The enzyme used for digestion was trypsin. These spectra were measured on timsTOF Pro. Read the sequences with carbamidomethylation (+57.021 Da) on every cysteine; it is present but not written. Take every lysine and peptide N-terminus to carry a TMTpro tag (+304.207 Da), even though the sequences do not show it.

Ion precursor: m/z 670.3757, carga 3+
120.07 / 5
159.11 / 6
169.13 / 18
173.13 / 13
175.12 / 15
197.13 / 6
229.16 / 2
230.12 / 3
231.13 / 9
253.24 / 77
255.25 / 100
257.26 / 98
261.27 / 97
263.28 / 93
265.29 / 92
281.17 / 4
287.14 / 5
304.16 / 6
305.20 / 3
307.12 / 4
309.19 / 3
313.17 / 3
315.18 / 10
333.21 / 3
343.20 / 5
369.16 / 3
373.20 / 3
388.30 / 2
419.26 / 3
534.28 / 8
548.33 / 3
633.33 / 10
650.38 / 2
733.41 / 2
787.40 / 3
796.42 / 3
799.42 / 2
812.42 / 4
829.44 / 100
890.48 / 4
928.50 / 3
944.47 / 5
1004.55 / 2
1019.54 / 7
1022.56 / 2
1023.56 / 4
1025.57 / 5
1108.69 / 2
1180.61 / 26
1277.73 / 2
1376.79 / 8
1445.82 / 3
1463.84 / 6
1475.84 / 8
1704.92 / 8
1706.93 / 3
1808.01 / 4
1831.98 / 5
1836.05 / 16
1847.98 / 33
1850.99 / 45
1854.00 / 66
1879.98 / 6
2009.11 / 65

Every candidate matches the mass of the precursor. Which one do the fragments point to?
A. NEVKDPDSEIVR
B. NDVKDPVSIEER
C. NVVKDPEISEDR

It is B, NDVKDPVSIEER. Matches among the b and y ions: 2 for A, 11 for B and 2 for C.

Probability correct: 99%
Ions assigned: 829.44 is y7 | 2009.11 is parent | 175.12 is y1 | 633.33 is y5 | 534.28 is b2 | 1475.84 is y10 | 1376.79 is b7 | 1463.84 is b8 | 304.16 is y2 | 287.14 is y2-NH3 | 944.47 is y8 | 812.42 is y7-NH3 | 419.26 is b1 | 1445.82 is b8-H2O | 1277.73 is b6